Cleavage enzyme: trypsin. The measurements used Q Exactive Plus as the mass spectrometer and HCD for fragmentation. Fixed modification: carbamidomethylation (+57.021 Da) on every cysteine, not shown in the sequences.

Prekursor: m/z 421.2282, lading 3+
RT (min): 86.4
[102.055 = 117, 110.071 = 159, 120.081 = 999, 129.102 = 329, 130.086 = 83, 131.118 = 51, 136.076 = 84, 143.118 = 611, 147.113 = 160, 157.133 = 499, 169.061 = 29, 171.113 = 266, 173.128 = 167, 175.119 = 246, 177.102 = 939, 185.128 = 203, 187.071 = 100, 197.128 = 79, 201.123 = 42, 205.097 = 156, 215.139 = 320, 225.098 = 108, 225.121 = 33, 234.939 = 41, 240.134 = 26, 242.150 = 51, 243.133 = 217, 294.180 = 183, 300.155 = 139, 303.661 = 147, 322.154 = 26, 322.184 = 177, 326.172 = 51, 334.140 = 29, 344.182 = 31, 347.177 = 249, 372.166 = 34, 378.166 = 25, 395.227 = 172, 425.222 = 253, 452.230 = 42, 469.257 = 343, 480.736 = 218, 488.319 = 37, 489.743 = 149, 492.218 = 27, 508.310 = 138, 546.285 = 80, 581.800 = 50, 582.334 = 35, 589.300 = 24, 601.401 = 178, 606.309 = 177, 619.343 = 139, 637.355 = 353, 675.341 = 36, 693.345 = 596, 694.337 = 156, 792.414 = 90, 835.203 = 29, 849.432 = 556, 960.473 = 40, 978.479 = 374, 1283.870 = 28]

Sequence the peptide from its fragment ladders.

Neutral precursor mass: 1260.663 Da, from m/z 421.2282 at charge 3+.

The y series goes from the C-terminus, and its starting value is water plus a proton (19.018):
y1 175.119: +156.101 = R
y2 322.184: +147.065 = F
y3 469.257: +147.073 = F
y4 606.309: +137.052 = H
y5 693.345: +87.036 = S
y6 792.414: +99.069 = V
y7 849.432: +57.018 = G
y8 978.479: +129.047 = E
Final y -> MH+: 283.19 = an unread stretch

The steps fix [283.19]EGVSHFFR, where a mass stands for residues that they leave open.

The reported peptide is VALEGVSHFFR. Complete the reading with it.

283.19: VAL, 283.190 by calculation
Calculated mass 1260.662 Da; observed 1260.663 Da.

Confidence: near certain, 99%
Peak labels: 102.055 immonium E; 110.071 immonium H; 120.081 immonium F; 143.118 a2; 157.133 internal AL-CO; 169.061 internal EG-H2O; 171.113 b2; 175.119 y1; 185.128 internal AL; 187.071 internal EG; 215.139 internal LE-CO; 225.098 internal SH; 225.121 internal LE-H2O; 243.133 internal LE; 300.155 internal LEG; 303.661 y4++; 322.184 y2; 347.177 y5++; 372.166 internal SHF; 395.227 b4-H2O; 425.222 y7++; 452.230 y3-NH3; 469.257 y3; 480.736 y8-H2O++; 489.743 y8++; 546.285 y9++; 581.800 y10++; 606.309 y4; 675.341 y5-H2O; 693.345 y5; 792.414 y6; 849.432 y7; 960.473 y8-H2O; 978.479 y8